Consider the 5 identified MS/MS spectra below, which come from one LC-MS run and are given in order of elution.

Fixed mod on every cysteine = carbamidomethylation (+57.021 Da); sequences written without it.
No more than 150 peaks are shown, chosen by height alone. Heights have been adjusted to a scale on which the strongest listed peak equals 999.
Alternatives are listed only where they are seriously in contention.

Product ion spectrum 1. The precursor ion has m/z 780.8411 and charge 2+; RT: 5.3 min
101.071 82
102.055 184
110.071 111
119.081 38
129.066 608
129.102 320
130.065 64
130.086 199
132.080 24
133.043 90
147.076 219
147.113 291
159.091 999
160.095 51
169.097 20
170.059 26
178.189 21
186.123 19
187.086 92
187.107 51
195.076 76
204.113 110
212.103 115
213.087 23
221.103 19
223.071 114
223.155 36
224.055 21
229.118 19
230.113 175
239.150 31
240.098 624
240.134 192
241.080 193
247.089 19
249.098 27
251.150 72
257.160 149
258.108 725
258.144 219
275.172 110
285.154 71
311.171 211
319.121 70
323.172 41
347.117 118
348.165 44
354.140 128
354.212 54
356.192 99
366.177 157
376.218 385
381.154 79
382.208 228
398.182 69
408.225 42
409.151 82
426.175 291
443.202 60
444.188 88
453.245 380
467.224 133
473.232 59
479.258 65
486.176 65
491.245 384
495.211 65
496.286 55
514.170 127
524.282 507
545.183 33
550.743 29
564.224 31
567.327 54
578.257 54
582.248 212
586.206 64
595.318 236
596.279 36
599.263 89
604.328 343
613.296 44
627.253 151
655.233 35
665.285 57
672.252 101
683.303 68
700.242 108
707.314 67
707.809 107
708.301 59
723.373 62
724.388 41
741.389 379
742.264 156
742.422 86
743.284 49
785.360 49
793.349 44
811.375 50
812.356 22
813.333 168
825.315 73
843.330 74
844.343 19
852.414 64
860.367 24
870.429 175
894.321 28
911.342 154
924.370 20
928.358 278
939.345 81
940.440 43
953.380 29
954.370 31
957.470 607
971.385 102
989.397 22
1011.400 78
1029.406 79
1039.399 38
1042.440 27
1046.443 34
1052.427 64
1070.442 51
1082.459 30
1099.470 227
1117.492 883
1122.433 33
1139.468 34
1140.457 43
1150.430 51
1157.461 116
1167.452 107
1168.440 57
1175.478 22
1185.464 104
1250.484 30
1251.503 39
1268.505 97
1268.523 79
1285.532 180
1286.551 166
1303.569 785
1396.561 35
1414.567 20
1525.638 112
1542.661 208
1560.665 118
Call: EQWCSEHLDTQK
Assignment confidence: 0.99
Calculated mass: 1559.6675 Da
Neutral mass: 1559.668 Da
Stretches of unproven order: E1-Q2
Annotated peaks:
101.07	imm(Q)
102.06	a1
110.07	imm(H)
129.10	y1-H2O
130.09	y1-NH3
133.04	imm(C(cam))
147.11	y1
159.09	imm(W)
160.10	imm(W) isotope
223.16	internal HL-CO
229.12	internal LD
230.11	a2
240.10	b2-H2O
241.08	b2-NH3
251.15	internal HL
257.16	y2-H2O
258.11	b2
258.14	y2-NH3
275.17	y2
319.12	internal WC-CO
347.12	internal WC
354.14	internal SEH
366.18	internal HLD
376.22	y3
426.18	b3-H2O
444.19	b3
467.22	internal SEHL
473.23	y4-H2O
491.25	y4
514.17	internal CSEH
550.74	y9-NH3 2+
586.21	b4-H2O
604.33	y5
707.31	y11-H2O 2+
707.81	y11-NH3 2+
723.37	y6-H2O
741.39	y6
852.41	y7-H2O
870.43	y7
939.35	b7-H2O
940.44	y8-NH3
957.47	y8
1042.44	a8
1052.43	b8-H2O
1070.44	b8
1117.49	y9
1157.46	a9
1167.45	b9-H2O
1168.44	b9-NH3
1185.46	b9
1268.51	b10-H2O
1303.57	y10
1396.56	b11-H2O
1414.57	b11
1560.67	p

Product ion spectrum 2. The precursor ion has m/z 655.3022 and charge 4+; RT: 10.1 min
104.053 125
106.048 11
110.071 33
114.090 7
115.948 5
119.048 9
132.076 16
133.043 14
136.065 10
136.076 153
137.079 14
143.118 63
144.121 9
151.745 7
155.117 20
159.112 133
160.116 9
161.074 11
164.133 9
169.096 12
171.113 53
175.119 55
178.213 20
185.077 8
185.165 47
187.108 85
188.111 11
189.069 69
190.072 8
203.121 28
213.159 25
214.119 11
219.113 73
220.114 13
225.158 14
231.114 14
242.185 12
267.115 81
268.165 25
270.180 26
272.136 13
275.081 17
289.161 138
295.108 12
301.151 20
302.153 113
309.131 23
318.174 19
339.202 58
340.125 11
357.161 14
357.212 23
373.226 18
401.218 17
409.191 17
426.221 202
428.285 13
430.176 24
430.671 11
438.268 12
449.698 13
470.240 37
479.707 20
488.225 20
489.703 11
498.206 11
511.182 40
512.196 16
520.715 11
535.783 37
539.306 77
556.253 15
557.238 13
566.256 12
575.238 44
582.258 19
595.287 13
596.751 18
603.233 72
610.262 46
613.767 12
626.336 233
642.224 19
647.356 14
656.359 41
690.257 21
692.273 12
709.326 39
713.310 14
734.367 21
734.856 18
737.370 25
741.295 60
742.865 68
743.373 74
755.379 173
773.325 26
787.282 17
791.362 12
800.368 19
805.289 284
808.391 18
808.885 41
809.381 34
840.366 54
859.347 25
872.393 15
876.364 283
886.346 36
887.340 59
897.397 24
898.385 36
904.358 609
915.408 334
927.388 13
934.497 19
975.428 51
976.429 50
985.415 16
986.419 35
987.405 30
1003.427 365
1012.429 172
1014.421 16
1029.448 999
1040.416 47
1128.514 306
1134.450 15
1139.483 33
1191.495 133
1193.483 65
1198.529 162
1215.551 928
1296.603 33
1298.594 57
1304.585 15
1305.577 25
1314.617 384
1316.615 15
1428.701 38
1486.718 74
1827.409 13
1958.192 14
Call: YMNGHSDVVMGLVSVNCESLHNR
Assignment confidence: 0.99
Calculated mass: 2617.1836 Da
Neutral mass: 2617.180 Da
Stretches of unproven order: Y1-M2, N3-H5
Annotated peaks:
104.05	imm(M)
110.07	imm(H)
133.04	imm(C(cam))
136.08	imm(Y)
137.08	imm(Y) isotope
143.12	internal GL-CO
144.12	internal GL-CO isotope
159.11	internal VS-CO
160.12	internal VS-CO isotope
161.07	internal MG-CO
169.10	internal VS-H2O
171.11	internal GL
175.12	y1
185.17	internal LV-CO
187.11	internal VS
188.11	internal VS isotope
189.07	internal MG
190.07	internal MG isotope
203.12	internal VM-CO
213.16	internal LV
214.12	internal VN
231.11	internal VM
267.12	a2
270.18	internal GLV
272.14	y2-NH3
275.08	internal NC
289.16	y2
295.11	b2
301.15	internal SVN
302.15	internal MGL
309.13	internal NGH
340.13	internal HSD
357.21	internal GLVS
401.22	internal VMGL
409.19	y3-NH3
426.22	y3
449.70	y7-NH3 2+
539.31	y4
556.25	y9-NH3 2+
575.24	a5
603.23	b5
626.34	y5
690.26	b6
737.37	y6-H2O
742.87	y13 2+
743.37	y13 2+ isotope
755.38	y6
787.28	b7-H2O
805.29	b7
808.39	y14 2+
876.36	a8
886.35	b8-H2O
887.34	b8-NH3
897.40	y7-H2O
898.39	y7-NH3
904.36	b8
915.41	y7
975.43	a9
976.43	a9 isotope
985.42	b9-H2O
1003.43	b9
1012.43	y8-NH3
1029.45	y8
1128.51	y9
1191.50	b11
1198.53	y10-NH3
1215.55	y10
1296.60	y11-H2O
1304.59	b12
1314.62	y11

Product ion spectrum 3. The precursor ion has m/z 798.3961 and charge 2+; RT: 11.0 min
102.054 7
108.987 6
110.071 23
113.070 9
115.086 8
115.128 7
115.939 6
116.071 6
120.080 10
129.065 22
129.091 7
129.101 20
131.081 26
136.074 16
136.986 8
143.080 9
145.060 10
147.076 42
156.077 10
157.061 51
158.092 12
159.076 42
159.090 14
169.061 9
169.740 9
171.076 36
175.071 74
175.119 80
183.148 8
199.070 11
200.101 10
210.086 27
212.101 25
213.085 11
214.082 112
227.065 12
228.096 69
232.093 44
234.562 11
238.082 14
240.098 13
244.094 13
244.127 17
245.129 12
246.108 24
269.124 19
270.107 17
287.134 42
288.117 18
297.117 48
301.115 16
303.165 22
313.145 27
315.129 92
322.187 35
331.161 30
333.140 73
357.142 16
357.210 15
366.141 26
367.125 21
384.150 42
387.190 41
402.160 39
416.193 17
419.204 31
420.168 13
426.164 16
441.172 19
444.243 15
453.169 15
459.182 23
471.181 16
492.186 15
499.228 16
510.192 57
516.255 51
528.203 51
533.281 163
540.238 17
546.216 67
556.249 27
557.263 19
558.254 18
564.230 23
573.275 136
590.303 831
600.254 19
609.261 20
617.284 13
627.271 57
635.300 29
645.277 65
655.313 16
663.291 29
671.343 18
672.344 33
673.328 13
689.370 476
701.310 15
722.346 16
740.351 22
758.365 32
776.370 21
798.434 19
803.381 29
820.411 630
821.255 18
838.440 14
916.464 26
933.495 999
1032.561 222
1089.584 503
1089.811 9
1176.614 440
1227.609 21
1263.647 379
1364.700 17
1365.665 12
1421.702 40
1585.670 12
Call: SSGTSSGVLMVGPNFR
Assignment confidence: 0.99
Calculated mass: 1594.7773 Da
Neutral mass: 1594.778 Da
Stretches of unproven order: P13-N14
Annotated peaks:
120.08	imm(F)
131.08	internal GT-CO
145.06	internal SG
147.08	a2
157.06	b2-H2O
158.09	y1-NH3
159.08	internal GT
175.07	b2
175.12	y1
212.10	internal PN
214.08	b3-H2O
228.10	internal SGT-H2O
232.09	b3
244.13	internal SGV
245.13	internal LM
246.11	internal SGT
269.12	internal GPN
315.13	b4-H2O
322.19	y2
331.16	internal SSGV
333.14	b4
357.21	internal SGVL
402.16	b5-H2O
416.19	internal GPNF
419.20	y3-NH3
420.17	b5
516.26	y4-NH3
533.28	y4
546.22	b7-H2O
564.23	b7
573.28	y5-NH3
590.30	y5
635.30	a8
645.28	b8-H2O
663.29	b8
672.34	y6-NH3
689.37	y6
758.37	b9-H2O
776.37	b9
803.38	y7-NH3
820.41	y7
916.46	y8-NH3
933.50	y8
1032.56	y9
1089.58	y10
1176.61	y11
1263.65	y12
1364.70	y13

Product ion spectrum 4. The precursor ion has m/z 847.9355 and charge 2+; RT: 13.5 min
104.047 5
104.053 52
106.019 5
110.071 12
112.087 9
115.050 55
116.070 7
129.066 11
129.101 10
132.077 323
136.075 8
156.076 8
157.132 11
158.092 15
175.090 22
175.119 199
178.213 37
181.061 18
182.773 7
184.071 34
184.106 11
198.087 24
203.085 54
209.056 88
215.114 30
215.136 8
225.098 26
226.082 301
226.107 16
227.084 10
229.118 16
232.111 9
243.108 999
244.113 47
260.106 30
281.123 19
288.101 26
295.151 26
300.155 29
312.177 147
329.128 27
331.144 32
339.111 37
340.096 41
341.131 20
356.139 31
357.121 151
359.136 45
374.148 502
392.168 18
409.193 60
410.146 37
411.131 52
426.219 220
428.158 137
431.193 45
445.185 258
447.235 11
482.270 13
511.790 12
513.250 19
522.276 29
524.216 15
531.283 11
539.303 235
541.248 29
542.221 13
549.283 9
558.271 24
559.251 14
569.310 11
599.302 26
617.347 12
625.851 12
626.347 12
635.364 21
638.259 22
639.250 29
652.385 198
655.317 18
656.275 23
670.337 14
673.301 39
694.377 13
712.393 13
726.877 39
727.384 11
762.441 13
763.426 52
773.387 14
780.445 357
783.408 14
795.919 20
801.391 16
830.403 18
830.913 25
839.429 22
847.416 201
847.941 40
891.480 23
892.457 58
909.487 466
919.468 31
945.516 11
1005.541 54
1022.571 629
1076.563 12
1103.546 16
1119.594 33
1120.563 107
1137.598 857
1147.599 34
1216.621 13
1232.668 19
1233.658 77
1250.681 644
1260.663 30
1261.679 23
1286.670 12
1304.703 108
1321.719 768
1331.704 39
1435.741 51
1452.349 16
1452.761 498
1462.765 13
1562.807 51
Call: NQMALDLEQLLNHR
Assignment confidence: 0.99
Calculated mass: 1693.8570 Da
Neutral mass: 1693.856 Da
Stretches of unproven order: N1-Q2
Annotated peaks:
104.05	imm(M)
110.07	imm(H)
112.09	imm(R-NH3)
158.09	y1-NH3
175.09	internal MA-CO
175.12	y1
203.09	internal MA
215.11	a2
225.10	b2-H2O
226.08	b2-NH3
227.08	b2-NH3 isotope
229.12	internal LD
232.11	internal QM-CO
243.11	b2
244.11	b2 isotope
260.11	internal QM
295.15	y2-NH3
300.16	internal ALD
312.18	y2
331.14	internal QMA
356.14	b3-H2O
357.12	b3-NH3
374.15	b3
409.19	y3-NH3
426.22	y3
428.16	b4-NH3
431.19	internal MALD
445.19	b4
511.79	y8 2+
522.28	y4-NH3
539.30	y4
558.27	b5
625.85	y10 2+
626.35	y10 2+ isotope
635.36	y5-NH3
652.39	y5
656.28	b6-NH3
673.30	b6
726.88	y12 2+
727.38	y12 2+ isotope
763.43	y6-NH3
780.45	y6
891.48	y7-H2O
892.46	y7-NH3
909.49	y7
1005.54	y8-NH3
1022.57	y8
1119.59	y9-H2O
1120.56	y9-NH3
1137.60	y9
1232.67	y10-H2O
1233.66	y10-NH3
1250.68	y10
1304.70	y11-NH3
1321.72	y11
1435.74	y12-NH3
1452.76	y12
1562.81	y13-H2O

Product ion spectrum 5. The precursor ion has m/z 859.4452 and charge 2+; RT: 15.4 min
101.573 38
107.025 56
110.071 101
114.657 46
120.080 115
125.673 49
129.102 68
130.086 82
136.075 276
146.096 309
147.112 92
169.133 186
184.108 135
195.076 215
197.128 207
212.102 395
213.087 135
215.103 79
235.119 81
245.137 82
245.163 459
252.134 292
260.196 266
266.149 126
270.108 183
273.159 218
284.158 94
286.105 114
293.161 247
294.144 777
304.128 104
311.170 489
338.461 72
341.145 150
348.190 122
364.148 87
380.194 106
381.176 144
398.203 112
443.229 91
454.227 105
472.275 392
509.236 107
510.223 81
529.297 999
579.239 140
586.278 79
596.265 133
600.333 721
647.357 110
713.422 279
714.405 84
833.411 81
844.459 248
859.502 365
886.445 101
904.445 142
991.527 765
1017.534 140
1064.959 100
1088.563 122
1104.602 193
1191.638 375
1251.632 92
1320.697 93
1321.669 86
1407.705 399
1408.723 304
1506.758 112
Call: NPVSESIFMLAGPDLK
Assignment confidence: 0.99
Calculated mass: 1716.8757 Da
Neutral mass: 1716.876 Da
Stretches of unproven order: N1-P2, P13-D14
Annotated peaks:
120.08	imm(F)
129.10	y1-H2O
130.09	y1-NH3
147.11	y1
169.13	internal PV-CO
184.11	a2
195.08	b2-NH3
197.13	internal PV
212.10	b2
213.09	internal PD
260.20	y2
266.15	internal PVS-H2O
270.11	internal GPD
284.16	internal PVS
293.16	b3-H2O
294.14	b3-NH3
311.17	b3
341.15	internal AGPD
348.19	internal SIF
380.19	b4-H2O
381.18	b4-NH3
398.20	b4
472.28	y4
509.24	b5-H2O
510.22	b5-NH3
529.30	y5
596.27	b6-H2O
600.33	y6
713.42	y7
844.46	y8
991.53	y9
1104.60	y10
1191.64	y11
1320.70	y12
1407.71	y13

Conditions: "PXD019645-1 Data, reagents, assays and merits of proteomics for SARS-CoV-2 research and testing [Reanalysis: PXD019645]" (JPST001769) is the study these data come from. The data also served to build spectral libraries for DIA and PRM assays of SARS-CoV-2 proteins. The protease used was trypsin. Measurements were performed with Orbitrap Fusion Lumos as the instrument.